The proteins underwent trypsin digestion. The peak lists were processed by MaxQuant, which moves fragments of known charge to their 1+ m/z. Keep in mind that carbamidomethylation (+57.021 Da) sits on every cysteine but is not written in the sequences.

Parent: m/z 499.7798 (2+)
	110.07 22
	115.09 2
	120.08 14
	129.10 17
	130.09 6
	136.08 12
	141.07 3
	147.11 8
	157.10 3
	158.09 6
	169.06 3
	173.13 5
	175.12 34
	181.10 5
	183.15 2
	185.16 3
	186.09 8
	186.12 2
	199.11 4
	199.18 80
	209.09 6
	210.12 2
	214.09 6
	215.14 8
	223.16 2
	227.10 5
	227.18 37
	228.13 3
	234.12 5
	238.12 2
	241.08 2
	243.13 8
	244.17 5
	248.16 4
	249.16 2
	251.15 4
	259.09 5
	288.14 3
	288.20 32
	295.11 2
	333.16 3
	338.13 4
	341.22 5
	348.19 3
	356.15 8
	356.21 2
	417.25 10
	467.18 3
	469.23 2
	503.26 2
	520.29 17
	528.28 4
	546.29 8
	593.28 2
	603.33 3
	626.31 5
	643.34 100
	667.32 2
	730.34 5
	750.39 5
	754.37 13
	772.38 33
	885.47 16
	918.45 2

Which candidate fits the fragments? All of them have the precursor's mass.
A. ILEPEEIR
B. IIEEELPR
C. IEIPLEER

The peptide is ILEPEEIR (A).

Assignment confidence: 99%
Explained peaks:
158.09	y1-NH3
175.12	y1
199.11	internal-EP-CO
199.18	a2
209.09	internal-EP-H2O
215.14	internal-LE-CO
227.10	internal-EP
227.18	b2
241.08	internal-EE-H2O
243.13	internal-LE
259.09	internal-EE
288.20	y2
338.13	internal-EPE-H2O
356.15	internal-EPE
356.21	b3
417.25	y3
469.23	internal-LEPE
528.28	y4-H2O
546.29	y4
626.31	y5-NH3
643.34	y5
754.37	y6-H2O
772.38	y6
885.47	y7